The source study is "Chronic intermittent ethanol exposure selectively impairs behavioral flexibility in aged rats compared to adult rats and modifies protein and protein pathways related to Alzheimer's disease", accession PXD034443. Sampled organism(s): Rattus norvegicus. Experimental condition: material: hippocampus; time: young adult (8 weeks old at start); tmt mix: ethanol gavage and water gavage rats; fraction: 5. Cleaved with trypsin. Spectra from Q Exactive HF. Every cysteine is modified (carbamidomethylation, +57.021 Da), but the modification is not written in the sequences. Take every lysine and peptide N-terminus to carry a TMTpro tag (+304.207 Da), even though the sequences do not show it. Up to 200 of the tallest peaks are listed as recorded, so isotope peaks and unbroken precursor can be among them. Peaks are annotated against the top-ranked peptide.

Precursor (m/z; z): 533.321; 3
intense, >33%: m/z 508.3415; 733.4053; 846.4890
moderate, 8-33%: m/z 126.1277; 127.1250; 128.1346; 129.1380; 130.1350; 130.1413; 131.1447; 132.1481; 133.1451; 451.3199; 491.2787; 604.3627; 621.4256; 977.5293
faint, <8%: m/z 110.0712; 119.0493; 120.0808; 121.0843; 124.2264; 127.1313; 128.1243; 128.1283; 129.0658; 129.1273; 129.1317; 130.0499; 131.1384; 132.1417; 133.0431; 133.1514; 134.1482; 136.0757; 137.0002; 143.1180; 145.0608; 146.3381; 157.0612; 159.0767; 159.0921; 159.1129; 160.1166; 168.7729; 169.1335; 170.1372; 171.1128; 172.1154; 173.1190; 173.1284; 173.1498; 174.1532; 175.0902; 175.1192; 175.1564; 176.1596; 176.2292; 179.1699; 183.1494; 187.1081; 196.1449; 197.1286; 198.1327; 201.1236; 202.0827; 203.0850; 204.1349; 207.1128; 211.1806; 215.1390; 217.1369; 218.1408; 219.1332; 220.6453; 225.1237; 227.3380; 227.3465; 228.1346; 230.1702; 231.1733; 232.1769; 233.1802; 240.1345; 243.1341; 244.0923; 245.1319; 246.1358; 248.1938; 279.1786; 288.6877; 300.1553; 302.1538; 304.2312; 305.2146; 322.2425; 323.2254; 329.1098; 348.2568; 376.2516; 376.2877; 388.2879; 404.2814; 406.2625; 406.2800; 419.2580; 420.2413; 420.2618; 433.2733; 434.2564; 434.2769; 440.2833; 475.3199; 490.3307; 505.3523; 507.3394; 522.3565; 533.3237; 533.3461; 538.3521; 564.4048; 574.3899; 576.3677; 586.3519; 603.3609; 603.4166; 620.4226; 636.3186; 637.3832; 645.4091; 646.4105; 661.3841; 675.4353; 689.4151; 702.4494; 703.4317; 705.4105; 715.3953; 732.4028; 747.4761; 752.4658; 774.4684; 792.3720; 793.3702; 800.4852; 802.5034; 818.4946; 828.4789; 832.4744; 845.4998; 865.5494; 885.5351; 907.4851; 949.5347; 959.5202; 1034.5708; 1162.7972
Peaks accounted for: 451.32 y1, 508.34 y2, 621.43 y3, 752.47 y4, 865.55 y5, 434.26 b1, 491.28 b2, 604.36 b3, 733.41 b4, 846.49 b5, 977.53 b6, 490.33 y2-H2O, 603.42 y3-H2O, 586.35 b3-H2O, 715.40 b4-H2O, 828.48 b5-H2O, 959.52 b6-H2O, 406.26 a1, 576.37 a3, 705.41 a4, 818.49 a5, 949.53 a6, 533.32 precursor(3+), 143.12 internal GL-CO, 171.11 internal GL, 215.14 internal LE-CO, 217.14 internal IM-CO, 225.12 internal LE-H2O, 243.13 internal LE, 245.13 internal IM, 300.16 internal GLE, 302.15 internal MIG, 305.21 tag ion, 126.13 tag reporter, 127.13 tag reporter, 127.13 tag reporter, 128.12 tag reporter, 128.13 tag reporter, 128.13 tag reporter, 129.13 tag reporter, 129.13 tag reporter, 129.14 tag reporter, 130.14 tag reporter, 130.14 tag reporter, 131.14 tag reporter, 131.14 tag reporter, 132.14 tag reporter, 132.15 tag reporter, 133.15 tag reporter, 133.15 tag reporter, 134.15 tag reporter, 218.14 internal IM-CO isotope, 246.14 internal IM isotope
Best hit: EGLEIMIGK
Confidence in the match: 99%
Close rivals: none close
PTMs: only the fixed ones; Monoisotopic mass: 1596.9406 Da; Bonds covered: 8 of 8; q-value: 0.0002; Source protein: Ubiquitin carboxyl-terminal hydrolase CYLD (Cyld, Q66H62); Neutral mass: 1596.941 Da; Order taken from the database: none